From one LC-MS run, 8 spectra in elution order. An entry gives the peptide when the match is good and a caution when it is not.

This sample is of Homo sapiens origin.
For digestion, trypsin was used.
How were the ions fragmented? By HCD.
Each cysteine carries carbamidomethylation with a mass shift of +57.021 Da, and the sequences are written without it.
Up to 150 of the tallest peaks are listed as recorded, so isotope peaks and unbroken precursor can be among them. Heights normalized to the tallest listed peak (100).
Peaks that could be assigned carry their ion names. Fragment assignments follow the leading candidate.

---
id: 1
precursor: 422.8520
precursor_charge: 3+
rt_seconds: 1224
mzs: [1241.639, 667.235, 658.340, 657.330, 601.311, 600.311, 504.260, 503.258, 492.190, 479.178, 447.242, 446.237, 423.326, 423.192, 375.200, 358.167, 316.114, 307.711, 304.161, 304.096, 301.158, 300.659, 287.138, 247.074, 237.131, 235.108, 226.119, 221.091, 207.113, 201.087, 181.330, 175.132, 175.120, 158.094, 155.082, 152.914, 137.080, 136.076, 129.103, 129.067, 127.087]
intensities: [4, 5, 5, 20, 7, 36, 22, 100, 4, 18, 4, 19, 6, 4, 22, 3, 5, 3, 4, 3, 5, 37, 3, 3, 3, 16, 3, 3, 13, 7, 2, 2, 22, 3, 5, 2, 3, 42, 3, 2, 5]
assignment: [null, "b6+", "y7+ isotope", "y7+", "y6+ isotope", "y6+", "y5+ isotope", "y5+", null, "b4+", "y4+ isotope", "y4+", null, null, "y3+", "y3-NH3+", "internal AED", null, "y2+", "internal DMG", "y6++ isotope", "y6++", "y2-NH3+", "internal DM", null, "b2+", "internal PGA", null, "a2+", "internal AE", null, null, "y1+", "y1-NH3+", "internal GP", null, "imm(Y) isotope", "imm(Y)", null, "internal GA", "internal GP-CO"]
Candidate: YAEDMGPGAAER (very high, 99%)
Explained intensity: 92%
Bonds covered: 9 of 11
Precursor neutral mass: 1265.534 Da

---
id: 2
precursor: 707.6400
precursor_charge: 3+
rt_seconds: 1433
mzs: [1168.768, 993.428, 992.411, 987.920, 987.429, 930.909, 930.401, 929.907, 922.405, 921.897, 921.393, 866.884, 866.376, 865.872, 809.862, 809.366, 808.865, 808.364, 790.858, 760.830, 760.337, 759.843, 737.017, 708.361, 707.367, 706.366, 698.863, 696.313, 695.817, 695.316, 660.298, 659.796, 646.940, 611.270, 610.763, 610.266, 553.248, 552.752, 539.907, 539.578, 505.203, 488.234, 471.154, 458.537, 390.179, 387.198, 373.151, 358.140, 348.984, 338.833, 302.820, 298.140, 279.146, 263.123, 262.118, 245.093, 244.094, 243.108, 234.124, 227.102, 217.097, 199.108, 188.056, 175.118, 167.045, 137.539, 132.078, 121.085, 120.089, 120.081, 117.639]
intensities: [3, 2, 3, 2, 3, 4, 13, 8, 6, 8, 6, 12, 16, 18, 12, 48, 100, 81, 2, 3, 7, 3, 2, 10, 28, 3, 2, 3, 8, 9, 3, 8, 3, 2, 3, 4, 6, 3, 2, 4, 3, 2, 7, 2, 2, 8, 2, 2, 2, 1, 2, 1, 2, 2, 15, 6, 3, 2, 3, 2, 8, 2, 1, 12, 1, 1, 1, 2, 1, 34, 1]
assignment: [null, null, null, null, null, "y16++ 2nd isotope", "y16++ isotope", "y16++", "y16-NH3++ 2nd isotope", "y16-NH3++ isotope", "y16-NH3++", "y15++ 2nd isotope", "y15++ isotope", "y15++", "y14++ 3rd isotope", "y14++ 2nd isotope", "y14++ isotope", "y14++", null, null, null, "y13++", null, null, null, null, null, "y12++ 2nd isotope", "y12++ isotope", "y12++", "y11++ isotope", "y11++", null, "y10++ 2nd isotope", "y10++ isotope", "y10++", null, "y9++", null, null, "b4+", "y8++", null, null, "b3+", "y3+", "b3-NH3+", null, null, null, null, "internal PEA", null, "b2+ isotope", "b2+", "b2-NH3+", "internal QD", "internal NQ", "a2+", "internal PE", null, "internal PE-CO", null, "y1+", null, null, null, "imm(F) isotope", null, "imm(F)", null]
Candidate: FNQDPEAVDEDRSTEPDR isolated at M+1 (low, 60%) or FNQ(deam)DPEAVDEDRSTEPDR (very low, 30%)
Precursor neutral mass: 2119.898 Da (M+1 peak)

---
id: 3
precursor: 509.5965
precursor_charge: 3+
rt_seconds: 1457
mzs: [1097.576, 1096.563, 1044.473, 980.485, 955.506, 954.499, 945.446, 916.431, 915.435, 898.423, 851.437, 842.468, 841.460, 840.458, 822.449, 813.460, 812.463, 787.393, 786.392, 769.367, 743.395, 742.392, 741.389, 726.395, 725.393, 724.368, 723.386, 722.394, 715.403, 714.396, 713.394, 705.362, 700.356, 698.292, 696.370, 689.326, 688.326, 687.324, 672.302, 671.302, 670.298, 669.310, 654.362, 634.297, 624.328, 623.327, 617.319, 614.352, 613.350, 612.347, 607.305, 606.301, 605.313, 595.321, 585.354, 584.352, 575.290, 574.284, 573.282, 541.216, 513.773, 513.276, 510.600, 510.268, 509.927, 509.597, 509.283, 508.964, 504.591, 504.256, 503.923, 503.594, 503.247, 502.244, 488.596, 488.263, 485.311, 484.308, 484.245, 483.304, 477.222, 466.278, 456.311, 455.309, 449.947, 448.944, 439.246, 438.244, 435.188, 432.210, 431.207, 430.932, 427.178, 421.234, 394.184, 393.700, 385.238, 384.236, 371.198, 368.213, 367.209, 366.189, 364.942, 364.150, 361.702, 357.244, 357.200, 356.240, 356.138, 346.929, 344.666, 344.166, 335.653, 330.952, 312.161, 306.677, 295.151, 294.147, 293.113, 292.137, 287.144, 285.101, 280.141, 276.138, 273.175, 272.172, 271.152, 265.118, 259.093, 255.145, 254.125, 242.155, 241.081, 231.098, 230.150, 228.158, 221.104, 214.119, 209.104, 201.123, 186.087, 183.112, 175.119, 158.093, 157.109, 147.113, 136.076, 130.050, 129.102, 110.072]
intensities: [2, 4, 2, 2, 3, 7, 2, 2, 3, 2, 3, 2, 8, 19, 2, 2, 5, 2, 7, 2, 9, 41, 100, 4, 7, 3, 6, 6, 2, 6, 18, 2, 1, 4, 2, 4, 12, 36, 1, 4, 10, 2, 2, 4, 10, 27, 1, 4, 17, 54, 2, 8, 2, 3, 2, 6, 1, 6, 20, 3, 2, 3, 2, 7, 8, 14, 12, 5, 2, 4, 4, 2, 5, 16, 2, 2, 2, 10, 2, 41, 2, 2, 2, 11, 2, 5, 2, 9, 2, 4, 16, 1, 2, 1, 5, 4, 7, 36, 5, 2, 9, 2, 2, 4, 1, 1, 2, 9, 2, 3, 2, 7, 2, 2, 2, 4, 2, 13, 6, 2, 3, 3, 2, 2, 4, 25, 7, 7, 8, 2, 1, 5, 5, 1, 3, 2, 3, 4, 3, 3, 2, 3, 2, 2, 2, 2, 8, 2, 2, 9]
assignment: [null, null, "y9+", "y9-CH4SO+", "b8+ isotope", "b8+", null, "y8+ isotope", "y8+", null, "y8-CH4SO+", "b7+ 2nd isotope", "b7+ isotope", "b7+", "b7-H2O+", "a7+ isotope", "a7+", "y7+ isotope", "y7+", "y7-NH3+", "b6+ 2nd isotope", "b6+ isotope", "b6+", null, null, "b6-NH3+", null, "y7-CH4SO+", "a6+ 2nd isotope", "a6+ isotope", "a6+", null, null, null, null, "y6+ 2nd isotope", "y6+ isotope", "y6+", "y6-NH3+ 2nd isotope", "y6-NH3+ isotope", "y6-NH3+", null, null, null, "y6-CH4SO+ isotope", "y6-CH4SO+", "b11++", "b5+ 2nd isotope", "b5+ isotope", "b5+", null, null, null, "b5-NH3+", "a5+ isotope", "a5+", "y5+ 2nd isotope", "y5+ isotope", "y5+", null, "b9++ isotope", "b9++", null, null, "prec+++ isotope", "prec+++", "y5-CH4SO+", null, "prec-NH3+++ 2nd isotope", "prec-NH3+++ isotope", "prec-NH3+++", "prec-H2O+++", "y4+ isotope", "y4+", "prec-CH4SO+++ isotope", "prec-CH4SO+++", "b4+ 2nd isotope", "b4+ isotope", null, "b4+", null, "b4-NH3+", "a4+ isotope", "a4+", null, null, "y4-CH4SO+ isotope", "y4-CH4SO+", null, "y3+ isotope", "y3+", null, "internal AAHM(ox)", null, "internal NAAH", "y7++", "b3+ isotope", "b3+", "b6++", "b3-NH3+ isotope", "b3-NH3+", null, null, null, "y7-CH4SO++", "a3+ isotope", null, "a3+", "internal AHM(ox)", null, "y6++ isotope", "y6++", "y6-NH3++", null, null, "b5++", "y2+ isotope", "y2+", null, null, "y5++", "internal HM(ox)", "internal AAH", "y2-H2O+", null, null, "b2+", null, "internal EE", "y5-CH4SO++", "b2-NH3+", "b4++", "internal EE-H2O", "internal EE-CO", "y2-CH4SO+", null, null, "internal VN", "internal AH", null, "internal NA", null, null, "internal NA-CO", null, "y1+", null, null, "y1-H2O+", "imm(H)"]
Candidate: RNLVEEVNAAHM(ox)K (very high, 99%)
Explained intensity: 83%
Bonds covered: 11 of 12
Precursor neutral mass: 1525.768 Da

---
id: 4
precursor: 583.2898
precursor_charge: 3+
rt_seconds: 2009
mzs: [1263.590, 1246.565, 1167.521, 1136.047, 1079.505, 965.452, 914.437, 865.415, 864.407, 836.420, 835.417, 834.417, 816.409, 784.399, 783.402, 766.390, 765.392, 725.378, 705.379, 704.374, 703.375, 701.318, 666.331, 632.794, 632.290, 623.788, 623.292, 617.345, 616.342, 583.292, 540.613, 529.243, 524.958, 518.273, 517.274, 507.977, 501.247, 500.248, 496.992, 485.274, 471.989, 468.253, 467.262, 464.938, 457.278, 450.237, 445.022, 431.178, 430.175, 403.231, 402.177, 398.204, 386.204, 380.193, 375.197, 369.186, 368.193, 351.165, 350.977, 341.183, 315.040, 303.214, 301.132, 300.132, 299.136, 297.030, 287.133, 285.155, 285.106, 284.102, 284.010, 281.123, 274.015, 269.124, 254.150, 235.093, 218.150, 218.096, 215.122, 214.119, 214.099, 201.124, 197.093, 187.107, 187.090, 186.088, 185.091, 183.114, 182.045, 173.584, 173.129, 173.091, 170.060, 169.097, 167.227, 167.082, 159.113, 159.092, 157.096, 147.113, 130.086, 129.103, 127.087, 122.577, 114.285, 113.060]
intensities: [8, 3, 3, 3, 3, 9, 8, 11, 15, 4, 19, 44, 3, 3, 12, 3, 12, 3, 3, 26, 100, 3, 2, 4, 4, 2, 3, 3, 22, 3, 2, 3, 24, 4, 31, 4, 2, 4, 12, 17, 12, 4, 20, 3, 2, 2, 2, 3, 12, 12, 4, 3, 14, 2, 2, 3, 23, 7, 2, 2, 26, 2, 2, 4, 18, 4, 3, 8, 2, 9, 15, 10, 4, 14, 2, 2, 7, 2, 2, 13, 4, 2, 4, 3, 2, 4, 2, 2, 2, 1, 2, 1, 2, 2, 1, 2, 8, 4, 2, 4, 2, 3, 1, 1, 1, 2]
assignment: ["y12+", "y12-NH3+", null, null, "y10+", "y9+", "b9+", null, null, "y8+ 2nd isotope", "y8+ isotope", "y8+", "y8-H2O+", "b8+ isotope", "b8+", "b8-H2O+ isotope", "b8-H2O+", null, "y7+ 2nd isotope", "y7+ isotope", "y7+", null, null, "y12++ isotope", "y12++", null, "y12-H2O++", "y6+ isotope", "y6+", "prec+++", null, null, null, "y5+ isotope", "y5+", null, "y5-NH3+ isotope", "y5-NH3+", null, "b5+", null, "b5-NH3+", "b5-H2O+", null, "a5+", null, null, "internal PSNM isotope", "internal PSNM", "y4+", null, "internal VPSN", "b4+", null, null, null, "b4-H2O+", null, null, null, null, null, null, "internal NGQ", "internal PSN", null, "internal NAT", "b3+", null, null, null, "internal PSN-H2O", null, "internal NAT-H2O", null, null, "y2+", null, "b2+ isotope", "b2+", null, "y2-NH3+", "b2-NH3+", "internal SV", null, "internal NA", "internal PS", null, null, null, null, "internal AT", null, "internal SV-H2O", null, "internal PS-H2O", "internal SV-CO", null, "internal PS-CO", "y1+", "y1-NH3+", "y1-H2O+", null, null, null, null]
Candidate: VNATVPSNMMSVNGQAK (very high, 99%)
Explained intensity: 72%
Bonds covered: 13 of 16
Precursor neutral mass: 1746.848 Da

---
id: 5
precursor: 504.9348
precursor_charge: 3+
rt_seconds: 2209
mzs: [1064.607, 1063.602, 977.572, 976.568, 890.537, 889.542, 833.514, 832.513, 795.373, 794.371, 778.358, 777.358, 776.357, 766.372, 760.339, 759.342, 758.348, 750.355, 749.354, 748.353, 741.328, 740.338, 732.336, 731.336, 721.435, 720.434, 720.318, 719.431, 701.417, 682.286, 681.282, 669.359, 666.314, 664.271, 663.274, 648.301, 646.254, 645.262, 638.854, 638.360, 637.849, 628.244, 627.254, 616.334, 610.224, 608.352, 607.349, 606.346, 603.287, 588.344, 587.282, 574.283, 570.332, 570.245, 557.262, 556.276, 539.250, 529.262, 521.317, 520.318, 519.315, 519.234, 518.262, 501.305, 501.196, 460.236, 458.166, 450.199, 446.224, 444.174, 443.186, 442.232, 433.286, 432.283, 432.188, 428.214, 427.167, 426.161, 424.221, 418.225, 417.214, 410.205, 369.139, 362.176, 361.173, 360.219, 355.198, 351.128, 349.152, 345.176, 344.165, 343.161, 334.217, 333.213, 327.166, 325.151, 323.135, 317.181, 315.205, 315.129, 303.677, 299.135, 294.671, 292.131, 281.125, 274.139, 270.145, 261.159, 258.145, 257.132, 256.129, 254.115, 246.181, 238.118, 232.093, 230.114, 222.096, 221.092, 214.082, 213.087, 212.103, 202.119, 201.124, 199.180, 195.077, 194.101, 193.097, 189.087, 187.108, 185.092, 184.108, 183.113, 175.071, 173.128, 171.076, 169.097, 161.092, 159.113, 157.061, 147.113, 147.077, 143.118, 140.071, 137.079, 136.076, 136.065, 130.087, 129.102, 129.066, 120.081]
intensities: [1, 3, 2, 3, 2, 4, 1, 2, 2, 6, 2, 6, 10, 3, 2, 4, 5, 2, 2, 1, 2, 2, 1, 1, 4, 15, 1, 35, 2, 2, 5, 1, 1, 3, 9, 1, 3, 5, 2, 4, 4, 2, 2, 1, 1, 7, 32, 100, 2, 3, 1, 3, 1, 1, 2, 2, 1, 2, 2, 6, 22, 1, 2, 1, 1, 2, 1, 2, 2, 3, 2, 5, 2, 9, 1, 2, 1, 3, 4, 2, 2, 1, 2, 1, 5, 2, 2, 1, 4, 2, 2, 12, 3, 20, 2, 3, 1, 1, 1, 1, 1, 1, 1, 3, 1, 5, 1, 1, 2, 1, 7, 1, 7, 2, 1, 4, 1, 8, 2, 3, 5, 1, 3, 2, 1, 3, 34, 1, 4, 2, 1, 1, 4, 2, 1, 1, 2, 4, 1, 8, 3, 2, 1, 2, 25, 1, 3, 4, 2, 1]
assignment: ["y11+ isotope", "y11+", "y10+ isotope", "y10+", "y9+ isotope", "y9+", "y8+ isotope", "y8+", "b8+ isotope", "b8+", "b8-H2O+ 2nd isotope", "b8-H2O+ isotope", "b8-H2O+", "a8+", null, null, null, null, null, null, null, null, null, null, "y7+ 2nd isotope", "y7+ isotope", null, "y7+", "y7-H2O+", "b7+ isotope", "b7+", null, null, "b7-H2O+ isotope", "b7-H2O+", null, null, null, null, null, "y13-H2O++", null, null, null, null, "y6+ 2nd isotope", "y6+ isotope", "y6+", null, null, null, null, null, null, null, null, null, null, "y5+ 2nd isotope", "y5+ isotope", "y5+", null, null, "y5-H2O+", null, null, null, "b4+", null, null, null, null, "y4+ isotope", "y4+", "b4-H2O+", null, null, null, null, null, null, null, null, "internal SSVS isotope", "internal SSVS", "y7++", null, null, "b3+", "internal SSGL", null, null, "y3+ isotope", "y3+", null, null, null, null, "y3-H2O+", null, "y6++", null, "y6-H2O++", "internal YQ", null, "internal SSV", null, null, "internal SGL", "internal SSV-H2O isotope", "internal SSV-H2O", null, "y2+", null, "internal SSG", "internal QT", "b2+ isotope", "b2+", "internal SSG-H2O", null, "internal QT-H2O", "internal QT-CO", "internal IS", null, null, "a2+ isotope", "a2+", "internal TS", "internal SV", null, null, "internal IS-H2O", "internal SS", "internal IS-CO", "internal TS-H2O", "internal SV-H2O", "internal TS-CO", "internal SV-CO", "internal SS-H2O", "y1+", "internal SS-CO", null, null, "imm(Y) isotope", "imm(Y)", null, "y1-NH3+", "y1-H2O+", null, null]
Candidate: GYQTSSGLISSVSVK (very high, 99%)
Explained intensity: 78%
Bonds covered: 13 of 14
Precursor neutral mass: 1511.783 Da

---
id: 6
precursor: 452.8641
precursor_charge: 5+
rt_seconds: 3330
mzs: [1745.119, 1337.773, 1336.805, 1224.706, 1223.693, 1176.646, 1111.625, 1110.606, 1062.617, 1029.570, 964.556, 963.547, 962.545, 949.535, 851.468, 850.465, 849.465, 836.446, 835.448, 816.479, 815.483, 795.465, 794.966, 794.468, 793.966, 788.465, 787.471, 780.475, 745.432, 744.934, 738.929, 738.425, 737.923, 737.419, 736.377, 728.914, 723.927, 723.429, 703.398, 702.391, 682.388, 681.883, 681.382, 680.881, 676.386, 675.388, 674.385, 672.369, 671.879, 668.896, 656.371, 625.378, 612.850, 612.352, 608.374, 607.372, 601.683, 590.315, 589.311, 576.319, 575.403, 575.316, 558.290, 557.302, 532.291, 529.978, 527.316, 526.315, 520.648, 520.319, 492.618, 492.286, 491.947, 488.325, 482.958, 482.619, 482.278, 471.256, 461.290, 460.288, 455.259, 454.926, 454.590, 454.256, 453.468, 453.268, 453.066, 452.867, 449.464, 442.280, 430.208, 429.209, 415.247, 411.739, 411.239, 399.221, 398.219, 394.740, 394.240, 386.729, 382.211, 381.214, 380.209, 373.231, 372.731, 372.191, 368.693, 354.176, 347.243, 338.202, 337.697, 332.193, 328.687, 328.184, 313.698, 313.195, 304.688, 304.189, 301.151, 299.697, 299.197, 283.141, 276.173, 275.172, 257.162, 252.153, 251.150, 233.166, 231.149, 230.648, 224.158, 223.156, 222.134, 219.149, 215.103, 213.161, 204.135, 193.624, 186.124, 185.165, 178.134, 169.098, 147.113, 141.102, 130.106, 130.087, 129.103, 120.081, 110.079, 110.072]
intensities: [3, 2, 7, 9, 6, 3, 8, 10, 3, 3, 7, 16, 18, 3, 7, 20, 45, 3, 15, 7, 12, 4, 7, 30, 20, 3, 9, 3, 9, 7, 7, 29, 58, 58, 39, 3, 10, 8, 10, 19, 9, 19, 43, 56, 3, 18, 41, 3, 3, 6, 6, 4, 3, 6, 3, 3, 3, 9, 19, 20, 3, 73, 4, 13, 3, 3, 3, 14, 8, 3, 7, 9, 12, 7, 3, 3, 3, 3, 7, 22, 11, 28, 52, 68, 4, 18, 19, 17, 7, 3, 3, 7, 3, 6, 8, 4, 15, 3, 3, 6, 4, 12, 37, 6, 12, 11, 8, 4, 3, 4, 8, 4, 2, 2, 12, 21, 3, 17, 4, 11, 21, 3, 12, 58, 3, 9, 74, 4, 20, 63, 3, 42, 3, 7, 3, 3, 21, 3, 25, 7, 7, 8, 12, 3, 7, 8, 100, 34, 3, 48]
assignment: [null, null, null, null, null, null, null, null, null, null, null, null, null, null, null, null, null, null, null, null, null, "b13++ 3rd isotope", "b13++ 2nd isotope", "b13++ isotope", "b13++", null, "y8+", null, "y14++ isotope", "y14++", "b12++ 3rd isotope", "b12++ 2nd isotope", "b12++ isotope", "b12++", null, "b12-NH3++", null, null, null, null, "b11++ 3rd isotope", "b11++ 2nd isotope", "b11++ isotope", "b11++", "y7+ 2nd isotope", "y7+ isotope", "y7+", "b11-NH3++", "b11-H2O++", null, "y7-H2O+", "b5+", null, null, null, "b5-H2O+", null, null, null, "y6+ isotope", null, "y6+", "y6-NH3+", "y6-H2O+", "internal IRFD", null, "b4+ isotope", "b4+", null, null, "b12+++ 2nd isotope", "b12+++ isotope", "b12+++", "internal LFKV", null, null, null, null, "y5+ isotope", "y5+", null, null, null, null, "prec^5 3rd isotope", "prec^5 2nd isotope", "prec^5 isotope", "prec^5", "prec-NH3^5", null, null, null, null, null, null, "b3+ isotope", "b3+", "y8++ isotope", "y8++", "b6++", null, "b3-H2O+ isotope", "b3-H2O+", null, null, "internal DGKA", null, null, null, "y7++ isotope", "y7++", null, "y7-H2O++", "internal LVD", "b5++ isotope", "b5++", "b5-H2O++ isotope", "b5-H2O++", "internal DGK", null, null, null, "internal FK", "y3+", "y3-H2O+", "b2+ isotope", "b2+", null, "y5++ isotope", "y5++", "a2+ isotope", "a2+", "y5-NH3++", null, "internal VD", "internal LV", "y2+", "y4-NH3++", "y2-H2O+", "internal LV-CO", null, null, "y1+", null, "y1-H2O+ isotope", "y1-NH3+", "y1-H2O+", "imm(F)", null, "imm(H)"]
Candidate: HLFKVFGIRFDILVDGKAGK (very high, 99%)
Explained intensity: 68%
Bonds covered: 13 of 19
Precursor neutral mass: 2259.284 Da

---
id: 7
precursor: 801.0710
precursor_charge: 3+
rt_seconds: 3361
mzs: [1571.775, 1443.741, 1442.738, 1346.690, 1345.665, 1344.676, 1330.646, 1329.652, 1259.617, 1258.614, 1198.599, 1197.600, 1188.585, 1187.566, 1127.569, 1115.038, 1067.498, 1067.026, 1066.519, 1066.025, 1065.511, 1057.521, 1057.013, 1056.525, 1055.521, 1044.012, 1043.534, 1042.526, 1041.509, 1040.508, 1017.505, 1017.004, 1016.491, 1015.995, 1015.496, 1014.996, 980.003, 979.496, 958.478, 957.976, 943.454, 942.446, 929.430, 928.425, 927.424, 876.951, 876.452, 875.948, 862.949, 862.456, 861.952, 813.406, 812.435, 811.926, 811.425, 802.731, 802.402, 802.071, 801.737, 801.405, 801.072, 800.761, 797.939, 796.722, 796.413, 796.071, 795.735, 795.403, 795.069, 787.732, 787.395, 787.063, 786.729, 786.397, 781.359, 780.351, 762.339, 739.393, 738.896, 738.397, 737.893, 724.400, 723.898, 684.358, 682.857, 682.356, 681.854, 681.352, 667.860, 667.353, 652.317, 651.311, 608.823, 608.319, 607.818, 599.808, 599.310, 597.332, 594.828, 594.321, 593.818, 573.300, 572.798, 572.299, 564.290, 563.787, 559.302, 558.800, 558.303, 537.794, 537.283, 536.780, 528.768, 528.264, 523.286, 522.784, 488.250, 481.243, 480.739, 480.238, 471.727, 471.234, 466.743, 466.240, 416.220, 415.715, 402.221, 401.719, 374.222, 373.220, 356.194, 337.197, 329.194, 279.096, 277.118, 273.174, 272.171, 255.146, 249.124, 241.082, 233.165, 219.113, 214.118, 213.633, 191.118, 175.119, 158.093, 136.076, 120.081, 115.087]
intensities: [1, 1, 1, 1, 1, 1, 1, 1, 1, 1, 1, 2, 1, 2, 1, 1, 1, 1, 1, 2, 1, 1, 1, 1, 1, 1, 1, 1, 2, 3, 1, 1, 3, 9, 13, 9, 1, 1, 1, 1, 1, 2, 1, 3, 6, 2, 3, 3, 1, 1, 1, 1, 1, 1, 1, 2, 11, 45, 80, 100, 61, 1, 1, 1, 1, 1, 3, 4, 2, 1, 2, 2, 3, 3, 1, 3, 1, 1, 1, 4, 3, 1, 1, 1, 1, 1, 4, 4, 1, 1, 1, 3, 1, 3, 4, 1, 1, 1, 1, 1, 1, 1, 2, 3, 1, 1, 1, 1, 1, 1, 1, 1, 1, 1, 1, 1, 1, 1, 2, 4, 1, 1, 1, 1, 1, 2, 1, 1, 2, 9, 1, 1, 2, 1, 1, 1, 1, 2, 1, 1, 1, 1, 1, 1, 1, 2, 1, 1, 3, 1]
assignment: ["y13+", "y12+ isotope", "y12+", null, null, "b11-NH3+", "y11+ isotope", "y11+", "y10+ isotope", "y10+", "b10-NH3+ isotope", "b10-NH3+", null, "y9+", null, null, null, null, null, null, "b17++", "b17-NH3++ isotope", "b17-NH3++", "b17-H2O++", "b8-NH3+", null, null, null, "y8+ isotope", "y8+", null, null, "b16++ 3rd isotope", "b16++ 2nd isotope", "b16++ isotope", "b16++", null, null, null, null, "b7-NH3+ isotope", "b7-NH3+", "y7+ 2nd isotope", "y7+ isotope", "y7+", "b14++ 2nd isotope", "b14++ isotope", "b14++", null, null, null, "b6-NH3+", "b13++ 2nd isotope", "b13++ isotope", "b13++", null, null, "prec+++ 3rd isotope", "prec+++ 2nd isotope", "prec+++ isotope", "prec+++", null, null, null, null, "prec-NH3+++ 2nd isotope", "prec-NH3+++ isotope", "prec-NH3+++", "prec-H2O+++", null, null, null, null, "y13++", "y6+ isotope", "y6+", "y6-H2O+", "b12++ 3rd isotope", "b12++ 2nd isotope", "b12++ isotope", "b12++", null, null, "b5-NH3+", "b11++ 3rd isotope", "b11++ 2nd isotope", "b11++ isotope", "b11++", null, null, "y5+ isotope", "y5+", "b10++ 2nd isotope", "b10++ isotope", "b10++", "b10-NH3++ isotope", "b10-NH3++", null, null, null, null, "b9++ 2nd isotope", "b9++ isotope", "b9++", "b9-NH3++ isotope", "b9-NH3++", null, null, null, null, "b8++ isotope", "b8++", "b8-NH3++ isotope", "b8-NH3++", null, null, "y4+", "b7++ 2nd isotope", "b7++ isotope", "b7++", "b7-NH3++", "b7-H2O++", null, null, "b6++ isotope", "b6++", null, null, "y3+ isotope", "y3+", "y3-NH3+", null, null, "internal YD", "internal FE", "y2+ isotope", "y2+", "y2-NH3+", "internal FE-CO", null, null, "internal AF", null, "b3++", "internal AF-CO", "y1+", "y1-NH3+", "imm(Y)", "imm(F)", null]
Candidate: (ac)-ARRFQEELAAFLFEYDTPR (very high, 99%)
Explained intensity: 90%
Bonds covered: 14 of 18
Precursor neutral mass: 2400.191 Da

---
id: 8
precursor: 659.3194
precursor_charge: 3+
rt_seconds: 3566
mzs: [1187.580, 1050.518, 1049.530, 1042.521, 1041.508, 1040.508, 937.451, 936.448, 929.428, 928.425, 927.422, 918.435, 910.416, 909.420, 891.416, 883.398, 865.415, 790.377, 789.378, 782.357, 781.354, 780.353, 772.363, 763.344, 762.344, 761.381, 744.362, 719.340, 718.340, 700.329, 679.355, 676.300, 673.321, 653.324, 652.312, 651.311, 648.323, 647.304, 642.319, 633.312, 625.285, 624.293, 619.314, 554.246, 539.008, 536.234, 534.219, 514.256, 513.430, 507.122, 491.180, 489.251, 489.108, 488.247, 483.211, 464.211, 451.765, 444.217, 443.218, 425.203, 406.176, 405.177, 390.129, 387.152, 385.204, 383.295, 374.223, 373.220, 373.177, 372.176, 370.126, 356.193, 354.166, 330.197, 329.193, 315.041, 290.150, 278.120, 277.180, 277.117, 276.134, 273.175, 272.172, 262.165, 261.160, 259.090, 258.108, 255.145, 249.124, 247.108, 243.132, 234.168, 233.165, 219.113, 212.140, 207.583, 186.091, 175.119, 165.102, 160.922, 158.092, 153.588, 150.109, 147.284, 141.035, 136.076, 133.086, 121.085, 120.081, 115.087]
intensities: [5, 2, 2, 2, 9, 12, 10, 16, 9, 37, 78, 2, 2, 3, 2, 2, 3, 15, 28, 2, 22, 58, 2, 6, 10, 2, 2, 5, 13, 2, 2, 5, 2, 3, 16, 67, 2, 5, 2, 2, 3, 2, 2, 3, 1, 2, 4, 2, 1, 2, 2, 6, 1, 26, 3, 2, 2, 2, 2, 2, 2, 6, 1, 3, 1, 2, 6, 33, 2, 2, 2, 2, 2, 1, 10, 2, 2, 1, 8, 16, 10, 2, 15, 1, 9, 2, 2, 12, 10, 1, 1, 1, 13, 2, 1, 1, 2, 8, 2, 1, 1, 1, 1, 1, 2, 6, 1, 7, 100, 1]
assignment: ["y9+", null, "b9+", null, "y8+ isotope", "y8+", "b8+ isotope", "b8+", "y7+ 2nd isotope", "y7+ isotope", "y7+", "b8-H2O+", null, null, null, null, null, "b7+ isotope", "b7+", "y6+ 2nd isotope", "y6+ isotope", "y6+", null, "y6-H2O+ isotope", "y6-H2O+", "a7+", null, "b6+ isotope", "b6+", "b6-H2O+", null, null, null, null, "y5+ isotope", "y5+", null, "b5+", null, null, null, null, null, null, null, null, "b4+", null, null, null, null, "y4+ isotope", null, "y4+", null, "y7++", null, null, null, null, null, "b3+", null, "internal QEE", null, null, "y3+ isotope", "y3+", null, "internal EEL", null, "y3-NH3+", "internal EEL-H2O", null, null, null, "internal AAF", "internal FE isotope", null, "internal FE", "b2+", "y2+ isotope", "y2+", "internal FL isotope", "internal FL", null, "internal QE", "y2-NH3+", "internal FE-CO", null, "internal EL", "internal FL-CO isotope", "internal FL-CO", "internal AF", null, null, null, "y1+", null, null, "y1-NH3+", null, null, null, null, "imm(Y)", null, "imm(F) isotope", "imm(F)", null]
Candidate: FQEELAAFLFEYDTPR (very high, 99%)
Explained intensity: 86%
Bonds covered: 14 of 15
Precursor neutral mass: 1974.936 Da